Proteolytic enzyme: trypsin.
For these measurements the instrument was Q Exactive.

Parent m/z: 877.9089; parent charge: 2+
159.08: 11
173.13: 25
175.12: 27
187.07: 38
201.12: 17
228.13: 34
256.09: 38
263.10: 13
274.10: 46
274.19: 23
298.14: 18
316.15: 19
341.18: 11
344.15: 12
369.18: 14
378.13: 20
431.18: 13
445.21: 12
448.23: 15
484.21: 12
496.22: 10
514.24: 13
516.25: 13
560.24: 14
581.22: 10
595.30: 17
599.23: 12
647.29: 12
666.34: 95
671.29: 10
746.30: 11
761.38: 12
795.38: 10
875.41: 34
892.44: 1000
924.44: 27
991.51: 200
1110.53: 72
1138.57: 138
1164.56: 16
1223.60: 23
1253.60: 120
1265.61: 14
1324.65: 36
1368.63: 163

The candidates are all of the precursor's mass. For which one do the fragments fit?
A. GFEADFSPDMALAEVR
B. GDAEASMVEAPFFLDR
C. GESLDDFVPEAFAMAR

C fits best.

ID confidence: 99%
Fragment annotation: a(2) 159.08, int. SL-28 173.13, y(1) 175.12, b(2) 187.07, int. SL 201.12, b(3)-18 256.09, int. DF 263.10, b(3) 274.10, int. PEA 298.14, int. SLD 316.15, int. LDD 344.15, b(4)-18 369.18, int. DDF 378.13, int. SLDD 431.18, int. PEAF 445.21, y(4) 448.23, b(5)-18 484.21, int. PEAFA 516.25, y(5) 595.30, b(6)-18 599.23, int. PEAFAM 647.29, y(6) 666.34, b(7)-18 746.30, y(7) 795.38, y(8)-17 875.41, y(8) 892.44, y(9) 991.51, y(10) 1138.57, y(11) 1253.60, y(12) 1368.63
Likely co-fragmented peptide: EMGLTIWYTAAEDVR/2 at m/z 877.92, with y(2) 274.19, y(7) 761.38, y(8) 924.44, y(9) 1110.53, y(10) 1223.60, y(11) 1324.65